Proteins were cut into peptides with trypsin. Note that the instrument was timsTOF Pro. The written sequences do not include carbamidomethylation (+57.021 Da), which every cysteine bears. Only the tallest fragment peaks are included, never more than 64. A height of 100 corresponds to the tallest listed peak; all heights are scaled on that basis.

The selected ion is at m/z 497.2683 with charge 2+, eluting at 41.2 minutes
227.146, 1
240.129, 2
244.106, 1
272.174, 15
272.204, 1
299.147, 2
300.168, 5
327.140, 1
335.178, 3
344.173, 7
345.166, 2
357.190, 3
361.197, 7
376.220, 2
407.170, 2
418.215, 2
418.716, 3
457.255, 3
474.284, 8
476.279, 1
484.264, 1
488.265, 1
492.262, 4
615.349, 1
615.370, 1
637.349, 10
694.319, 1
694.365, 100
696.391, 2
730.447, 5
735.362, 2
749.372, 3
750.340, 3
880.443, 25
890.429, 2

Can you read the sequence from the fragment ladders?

Converting the precursor at m/z 497.2683 (2+) to neutral mass gives 992.522 Da.

The y series is read from the C-terminus and starts from water plus a proton (19.018):
y2 361.197: +342.179 = a gap, perhaps R + W
y3 474.284: +113.087 = L/I
y4 637.349: +163.065 = Y
y5 694.365: +57.016 = G
y6 880.443: +186.078 = W
MH+ minus the last y ion: 113.09 = L/I

b ladder, starting at 1.007 for a proton, read from the N-terminus:
b2 300.168: +299.161 = a gap, perhaps L/I + W
b3 357.190: +57.022 = G

Sequence with mass gaps: LWGYL<gap 342.179>. Read L as L or I.

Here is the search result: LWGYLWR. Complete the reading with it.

- WR: calculated 342.180, observed 342.179
Its calculated mass is 992.523 Da, and the precursor gives 992.522.

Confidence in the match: confident
Labelled peaks: 244.106 internal-WG | 272.174 a2 | 300.168 b2 | 344.173 y2-NH3 | 357.190 b3 | 361.197 y2 | 407.170 internal-WGY | 457.255 y3-NH3 | 474.284 y3 | 488.265 parent-H2O²⁺ | 637.349 y4 | 694.365 y5 | 880.443 y6